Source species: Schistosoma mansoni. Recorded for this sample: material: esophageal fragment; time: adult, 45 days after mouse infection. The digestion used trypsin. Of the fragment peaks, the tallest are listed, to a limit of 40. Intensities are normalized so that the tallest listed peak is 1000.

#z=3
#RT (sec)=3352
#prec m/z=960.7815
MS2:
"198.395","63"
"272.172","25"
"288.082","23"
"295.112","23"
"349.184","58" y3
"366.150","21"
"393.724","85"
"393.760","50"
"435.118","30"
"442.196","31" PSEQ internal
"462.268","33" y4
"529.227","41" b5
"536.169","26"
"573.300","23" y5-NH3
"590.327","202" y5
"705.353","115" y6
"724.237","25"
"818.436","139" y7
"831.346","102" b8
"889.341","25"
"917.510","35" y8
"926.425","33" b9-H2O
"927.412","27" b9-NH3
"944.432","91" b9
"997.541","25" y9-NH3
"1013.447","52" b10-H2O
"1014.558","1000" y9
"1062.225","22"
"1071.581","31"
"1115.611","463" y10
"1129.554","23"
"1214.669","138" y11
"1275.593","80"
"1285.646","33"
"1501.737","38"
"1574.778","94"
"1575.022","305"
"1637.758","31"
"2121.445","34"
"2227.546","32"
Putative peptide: SPSEQSSQLSTTM[Oxidation]NGDVTPVIDQLSSR - 0.90
PTMs: oxidation on M13; Formula: C116H194N34O49S; Precursor mass error: -7.9 ppm; Bond coverage: 12 of 26; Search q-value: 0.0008